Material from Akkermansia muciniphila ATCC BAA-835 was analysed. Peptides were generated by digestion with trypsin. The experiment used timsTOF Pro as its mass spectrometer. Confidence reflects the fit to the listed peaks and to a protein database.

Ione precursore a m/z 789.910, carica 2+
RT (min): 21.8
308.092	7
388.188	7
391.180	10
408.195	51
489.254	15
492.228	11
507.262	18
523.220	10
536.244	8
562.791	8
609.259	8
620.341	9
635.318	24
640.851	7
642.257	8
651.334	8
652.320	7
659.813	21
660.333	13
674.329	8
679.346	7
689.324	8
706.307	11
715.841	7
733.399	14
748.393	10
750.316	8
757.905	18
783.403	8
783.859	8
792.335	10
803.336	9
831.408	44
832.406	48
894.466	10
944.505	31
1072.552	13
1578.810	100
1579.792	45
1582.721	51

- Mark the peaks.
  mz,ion
391.180,y3
492.228,y4
831.408,y7
1072.552,y9
408.195,b3
507.262,b4
635.318,b5
748.393,b6
489.254,b4-H2O
757.905,p-CH4SO++
1578.810,p

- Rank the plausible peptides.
  FIM(ox)VQLPELTDEK [almost certain]